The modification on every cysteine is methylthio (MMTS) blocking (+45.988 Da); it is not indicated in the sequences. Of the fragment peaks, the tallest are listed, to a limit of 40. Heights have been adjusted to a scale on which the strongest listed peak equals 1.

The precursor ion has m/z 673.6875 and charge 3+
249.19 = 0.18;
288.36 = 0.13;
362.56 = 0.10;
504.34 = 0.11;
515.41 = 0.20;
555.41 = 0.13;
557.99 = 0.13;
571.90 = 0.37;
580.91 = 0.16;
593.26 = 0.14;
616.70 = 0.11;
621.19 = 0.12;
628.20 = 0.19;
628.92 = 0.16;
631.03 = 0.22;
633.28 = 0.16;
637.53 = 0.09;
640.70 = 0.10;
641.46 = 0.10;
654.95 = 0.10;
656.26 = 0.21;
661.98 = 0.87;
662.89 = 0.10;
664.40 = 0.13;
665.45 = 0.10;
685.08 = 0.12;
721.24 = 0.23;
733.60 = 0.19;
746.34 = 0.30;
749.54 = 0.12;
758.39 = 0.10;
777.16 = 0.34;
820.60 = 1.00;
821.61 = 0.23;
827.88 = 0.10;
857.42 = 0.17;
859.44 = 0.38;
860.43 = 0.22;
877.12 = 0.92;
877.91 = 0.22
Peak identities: 820.60 y15²⁺, 877.12 y16²⁺, 859.44 y7, 571.90 b11-H2O²⁺, 777.16 y14²⁺, 746.34 y6, 860.43 y7 isotope, 515.41 b10-H2O²⁺, 733.60 y13²⁺, 857.42 b16-H2O²⁺, 633.28 y5, 580.91 b11²⁺, 555.41 y9²⁺, 288.36 y2, 749.54 b14-H2O²⁺, 504.34 y4, 758.39 b14²⁺, 637.53 b12²⁺
Leading candidate: EHLSSLGADHILIESELR - confident
Modified residues: none
Calculated monoisotopic mass: 2018.0433 Da
Precursor mass error: -1.3 ppm
Explained intensity: 56%
Bond coverage: 10 of 17
Species: Bemisia tabaci
Residues the ladder does not order: E1-H2, L6-D9, H10-I11, S15-E16, L17-R18

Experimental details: Origin (species): Bemisia tabaci. Recorded for this sample: material: whole adult insects; medium: cotton seedlings. Digestion was done with trypsin. Instrument for these spectra: LTQ Orbitrap Velos. Fragment m/z values are accurate only to about 0.5.